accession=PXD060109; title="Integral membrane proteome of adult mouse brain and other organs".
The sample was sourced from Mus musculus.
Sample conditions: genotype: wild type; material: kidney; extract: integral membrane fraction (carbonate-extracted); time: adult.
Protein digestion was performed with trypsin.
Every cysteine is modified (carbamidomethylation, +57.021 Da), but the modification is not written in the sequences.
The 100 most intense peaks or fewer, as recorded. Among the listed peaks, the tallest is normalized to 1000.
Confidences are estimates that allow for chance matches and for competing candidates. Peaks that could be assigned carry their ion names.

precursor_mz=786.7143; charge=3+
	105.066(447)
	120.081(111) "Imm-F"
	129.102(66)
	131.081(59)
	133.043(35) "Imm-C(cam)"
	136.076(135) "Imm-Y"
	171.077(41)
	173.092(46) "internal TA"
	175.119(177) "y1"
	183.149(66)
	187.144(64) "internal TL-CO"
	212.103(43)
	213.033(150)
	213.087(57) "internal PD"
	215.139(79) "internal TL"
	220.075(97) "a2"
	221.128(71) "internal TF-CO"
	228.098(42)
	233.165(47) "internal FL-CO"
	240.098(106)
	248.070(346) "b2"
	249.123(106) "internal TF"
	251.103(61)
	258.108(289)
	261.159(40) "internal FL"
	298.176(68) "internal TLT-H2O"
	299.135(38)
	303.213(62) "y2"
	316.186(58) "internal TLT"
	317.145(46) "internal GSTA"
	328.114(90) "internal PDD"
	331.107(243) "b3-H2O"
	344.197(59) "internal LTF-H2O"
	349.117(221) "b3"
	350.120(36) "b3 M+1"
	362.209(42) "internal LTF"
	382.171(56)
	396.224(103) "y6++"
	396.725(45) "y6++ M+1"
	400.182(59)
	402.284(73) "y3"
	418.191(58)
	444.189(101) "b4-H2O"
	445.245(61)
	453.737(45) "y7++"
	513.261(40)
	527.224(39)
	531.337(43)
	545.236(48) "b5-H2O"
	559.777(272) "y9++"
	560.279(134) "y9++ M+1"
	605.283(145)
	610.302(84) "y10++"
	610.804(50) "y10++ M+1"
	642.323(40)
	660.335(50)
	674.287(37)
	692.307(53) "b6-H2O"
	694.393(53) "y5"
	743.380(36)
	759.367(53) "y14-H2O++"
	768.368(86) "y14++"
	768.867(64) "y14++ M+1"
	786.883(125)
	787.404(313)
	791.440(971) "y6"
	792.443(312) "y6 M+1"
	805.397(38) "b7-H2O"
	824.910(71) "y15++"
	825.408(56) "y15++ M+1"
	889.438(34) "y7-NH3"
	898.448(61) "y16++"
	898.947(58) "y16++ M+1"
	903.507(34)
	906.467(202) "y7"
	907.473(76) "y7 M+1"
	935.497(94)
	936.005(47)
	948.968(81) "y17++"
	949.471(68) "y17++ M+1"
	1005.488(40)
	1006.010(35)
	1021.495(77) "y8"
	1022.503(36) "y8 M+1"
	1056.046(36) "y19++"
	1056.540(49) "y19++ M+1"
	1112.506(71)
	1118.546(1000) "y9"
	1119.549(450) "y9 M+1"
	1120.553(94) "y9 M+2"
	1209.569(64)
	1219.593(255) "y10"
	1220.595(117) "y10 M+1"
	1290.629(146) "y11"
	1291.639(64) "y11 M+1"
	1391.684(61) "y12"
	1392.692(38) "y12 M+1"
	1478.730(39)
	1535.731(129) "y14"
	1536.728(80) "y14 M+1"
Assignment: SCTLTFLGSTATPDDPYEVKR, 0.99
Chemical formula: C102H160N26O36S | Monoisotopic mass: 2357.1209 Da | Matched intensity: 74% | Bonds covered: 17 of 20 | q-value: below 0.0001 | Protein's organism: Mus musculus | Precursor neutral mass: 2357.121 Da | Order not shown by the fragments: S1-C2, G8-S9, Y17-E18